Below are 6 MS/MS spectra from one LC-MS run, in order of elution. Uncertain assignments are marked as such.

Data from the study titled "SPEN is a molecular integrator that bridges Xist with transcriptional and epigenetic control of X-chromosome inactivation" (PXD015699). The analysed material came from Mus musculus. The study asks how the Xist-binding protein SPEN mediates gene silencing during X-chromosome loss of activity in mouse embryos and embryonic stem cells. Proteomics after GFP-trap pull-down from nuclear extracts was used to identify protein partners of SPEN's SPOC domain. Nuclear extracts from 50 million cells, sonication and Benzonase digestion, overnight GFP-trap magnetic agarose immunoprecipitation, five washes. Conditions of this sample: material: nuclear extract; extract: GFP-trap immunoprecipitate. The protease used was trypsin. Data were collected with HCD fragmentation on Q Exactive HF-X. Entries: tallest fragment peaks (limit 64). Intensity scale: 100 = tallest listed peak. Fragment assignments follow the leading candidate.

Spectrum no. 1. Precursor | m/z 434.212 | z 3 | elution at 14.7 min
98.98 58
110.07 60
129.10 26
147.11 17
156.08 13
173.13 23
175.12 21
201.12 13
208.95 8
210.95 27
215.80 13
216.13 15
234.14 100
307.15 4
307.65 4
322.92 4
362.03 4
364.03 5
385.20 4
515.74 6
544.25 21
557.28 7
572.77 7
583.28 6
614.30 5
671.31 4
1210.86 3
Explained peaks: 156.08 (b_4-17^2), 175.12 (y_1), 307.15 (b_9^2), 307.65 (y_6-17^2), 385.20 (b_5), 515.74 (y_13^2), 544.25 (y_14^2), 557.28 (y_5-17), 614.30 (y_6-17), 671.31 (y_7-17)
Putative peptide: GRGGGGGGGGGGGRER - 90%
Residues the ladder does not order: G1-R2, G10-E15

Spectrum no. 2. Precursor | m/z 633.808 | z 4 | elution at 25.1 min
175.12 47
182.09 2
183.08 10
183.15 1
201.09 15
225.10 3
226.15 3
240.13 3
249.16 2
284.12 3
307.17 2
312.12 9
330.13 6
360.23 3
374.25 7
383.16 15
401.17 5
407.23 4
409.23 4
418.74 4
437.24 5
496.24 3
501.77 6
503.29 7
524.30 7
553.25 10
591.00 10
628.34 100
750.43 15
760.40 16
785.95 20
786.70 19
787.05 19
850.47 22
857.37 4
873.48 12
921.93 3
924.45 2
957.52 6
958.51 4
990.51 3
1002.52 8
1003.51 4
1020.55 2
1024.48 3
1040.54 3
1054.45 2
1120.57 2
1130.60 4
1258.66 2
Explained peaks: 175.12 (y_1), 225.10 (b_2), 409.23 (y_3), 553.25 (b_5), 786.70 (b_21^3), 957.52 (y_9)
Putative peptide: HSGRDDTSRYDERPGPSPLPHR - 60%

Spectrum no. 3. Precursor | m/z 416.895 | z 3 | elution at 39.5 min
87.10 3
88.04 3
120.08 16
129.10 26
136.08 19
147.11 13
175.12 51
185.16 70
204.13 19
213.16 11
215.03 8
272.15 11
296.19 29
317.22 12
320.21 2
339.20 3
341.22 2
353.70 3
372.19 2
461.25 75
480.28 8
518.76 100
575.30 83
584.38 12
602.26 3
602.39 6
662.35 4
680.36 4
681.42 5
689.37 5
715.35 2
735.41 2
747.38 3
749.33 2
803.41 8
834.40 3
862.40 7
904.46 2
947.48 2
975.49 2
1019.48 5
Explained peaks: 88.04 (immonium D), 120.08 (immonium F), 175.12 (y_1), 185.16 (a_2), 213.16 (b_2), 296.19 (y_4^2), 353.70 (y_5^2), 461.25 (y_7^2), 518.76 (y_8^2), 575.30 (y_9^2), 689.37 (y_5-17), 803.41 (y_6-17), 904.46 (y_7-17)
Putative peptide: VLDTNDRFLR - 98%
Residues the ladder does not order: T4-N5, R7-L9

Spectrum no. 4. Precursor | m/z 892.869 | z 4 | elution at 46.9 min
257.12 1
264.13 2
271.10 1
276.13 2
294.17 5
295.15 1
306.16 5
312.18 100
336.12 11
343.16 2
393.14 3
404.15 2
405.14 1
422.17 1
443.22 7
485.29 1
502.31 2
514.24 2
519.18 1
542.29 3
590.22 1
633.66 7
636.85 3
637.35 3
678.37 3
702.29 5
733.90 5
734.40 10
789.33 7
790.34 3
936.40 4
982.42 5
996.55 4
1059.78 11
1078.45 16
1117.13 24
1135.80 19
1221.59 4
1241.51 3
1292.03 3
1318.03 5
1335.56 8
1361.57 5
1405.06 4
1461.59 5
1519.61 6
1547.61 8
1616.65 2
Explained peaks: 306.16 (y_2), 343.16 (b_3), 443.22 (y_3), 542.29 (y_4)
Putative peptide: DLNYCFSGM(+15.99)SDHRYGDGGSSFQSTTGHCVHMR - 60%

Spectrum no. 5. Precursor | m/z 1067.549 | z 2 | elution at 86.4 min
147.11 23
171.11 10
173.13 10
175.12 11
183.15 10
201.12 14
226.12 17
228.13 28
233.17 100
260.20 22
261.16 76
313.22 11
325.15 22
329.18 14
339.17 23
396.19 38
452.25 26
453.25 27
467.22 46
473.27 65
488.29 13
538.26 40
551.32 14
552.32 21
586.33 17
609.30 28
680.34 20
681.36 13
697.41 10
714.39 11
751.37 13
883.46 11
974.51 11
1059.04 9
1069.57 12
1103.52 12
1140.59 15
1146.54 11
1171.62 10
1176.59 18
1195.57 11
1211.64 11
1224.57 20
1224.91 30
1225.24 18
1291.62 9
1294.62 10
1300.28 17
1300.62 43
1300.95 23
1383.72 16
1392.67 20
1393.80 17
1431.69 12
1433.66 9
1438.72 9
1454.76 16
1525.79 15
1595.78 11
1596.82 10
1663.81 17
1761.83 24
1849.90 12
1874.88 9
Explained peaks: 147.11 (y_1), 226.12 (a_3), 325.15 (b_4), 396.19 (b_5), 467.22 (b_6), 538.26 (b_7), 609.30 (b_8), 680.34 (b_9), 751.37 (b_10), 1059.04 (p-17^2), 1069.57 (y_9), 1211.64 (y_11), 1383.72 (y_13), 1392.67 (b_17-17), 1454.76 (y_14), 1525.79 (y_15)
Putative peptide: (-17.03)-QAAAAAAAAAATAAWTGTTFTKK - 99%
Residues the ladder does not order: Q1-A4, A11-T12, W15-K22

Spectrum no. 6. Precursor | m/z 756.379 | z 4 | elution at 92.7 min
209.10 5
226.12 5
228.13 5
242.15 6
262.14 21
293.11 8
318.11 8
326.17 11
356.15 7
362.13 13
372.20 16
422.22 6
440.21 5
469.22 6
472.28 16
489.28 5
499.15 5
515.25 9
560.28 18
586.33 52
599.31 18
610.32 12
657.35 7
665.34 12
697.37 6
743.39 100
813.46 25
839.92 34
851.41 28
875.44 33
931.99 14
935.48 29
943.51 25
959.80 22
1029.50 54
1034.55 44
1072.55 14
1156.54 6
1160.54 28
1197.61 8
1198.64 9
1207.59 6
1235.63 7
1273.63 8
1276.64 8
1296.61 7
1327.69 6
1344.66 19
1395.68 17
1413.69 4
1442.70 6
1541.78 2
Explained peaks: 262.14 (y_2), 318.11 (int(MAD)), 326.17 (int(PLD)), 422.22 (b_7^2), 472.28 (y_4), 515.25 (b_9^2), 560.28 (y_15^3), 599.31 (b_5), 665.34 (y_18^3), 839.92 (y_15^2), 875.44 (y_16^2), 931.99 (y_17^2), 1029.50 (b_9), 1160.54 (b_10), 1273.63 (b_11), 1344.66 (b_12), 1442.70 (y_13), 1541.78 (y_14)
Putative peptide: RLEEALMADMLAHVEELARDGEAPLDK - 90%
Residues the ladder does not order: R1-A5, L6-M7, A8-D9, E15-A23, P24-L25, D26-K27